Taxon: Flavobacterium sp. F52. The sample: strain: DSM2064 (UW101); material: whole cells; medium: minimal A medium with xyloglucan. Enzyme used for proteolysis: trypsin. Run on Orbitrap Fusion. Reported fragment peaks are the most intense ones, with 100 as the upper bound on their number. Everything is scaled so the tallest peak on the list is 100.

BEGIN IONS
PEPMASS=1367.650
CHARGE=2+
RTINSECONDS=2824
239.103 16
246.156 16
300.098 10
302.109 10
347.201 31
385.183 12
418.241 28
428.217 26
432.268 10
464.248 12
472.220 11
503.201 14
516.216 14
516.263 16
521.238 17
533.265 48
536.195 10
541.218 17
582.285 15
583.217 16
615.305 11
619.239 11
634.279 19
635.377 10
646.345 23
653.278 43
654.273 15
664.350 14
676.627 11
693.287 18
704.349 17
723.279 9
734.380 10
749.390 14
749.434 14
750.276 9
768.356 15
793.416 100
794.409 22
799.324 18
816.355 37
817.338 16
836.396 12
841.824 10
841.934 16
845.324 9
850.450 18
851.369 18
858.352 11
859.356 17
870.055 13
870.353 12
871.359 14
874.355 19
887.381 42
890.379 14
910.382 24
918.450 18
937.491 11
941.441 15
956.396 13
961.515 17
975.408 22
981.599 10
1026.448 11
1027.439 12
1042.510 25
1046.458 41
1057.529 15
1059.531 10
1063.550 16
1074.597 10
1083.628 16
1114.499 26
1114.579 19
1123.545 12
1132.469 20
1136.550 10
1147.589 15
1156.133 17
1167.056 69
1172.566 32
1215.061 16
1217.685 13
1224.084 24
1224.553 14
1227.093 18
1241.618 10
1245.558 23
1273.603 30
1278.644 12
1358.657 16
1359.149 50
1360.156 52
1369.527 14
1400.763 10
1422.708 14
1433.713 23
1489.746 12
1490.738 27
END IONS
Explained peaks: y7 793.416, precursor-NH3^2 1359.149, y5 533.265, b6 653.278, b8 887.381, b7 816.355, y10 1172.566, y3 347.201, y23^2 1273.603, y4 418.241, y22^2 1224.084, y6 646.345, b12 1245.558, b11 1132.469, b7-NH3 799.324, y2 246.156, y22-H2O^2 1215.061, precursor-H2O^2 1358.657, y9 1057.529, b9-H2O 956.396, b8-NH3 870.353, b10-H2O 1027.439, y13 1489.746
Best candidate: TSVN[Deamidated]SYYASASLGFLDTYFIDATAR (fairly high)
Molecular formula: C124H180N28O42; Calculated mass: 2733.2810 Da; Intensity explained: 35%; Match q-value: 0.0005; Observed mass: 2733.285 Da